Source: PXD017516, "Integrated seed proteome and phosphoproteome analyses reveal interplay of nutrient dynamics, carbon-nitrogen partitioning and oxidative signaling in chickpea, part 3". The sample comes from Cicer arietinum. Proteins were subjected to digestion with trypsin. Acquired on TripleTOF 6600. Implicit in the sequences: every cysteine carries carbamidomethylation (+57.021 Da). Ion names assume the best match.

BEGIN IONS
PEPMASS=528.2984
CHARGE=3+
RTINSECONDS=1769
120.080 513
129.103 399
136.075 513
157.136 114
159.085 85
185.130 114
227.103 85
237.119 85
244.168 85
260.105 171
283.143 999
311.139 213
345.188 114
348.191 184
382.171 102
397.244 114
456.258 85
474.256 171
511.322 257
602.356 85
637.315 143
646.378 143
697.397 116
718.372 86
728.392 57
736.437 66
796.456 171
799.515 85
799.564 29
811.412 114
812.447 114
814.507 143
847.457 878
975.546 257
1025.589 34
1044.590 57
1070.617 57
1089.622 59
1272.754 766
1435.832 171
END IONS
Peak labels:
283.143: a2
847.457: y7
1272.754: y11
120.080: F immonium
136.075: Y immonium
129.103: y1-H2O
975.546: y8
311.139: b2
348.191: internal-YAI
474.256: y4
1435.832: y12
637.315: y5
185.130: internal-AI
382.171: b3
227.103: internal-PE
736.437: b6
1070.617: y9-H2O
Top candidate: FYAIIKPIYPETK - firm, 99%
PTMs: none; Chemical formula: C79H119N15O19; Calculated monoisotopic mass: 1581.8807 Da; Share of listed intensity explained: 70%; Protein's organism: Cicer arietinum; Stretches of unproven order: P7-I8, P10-K13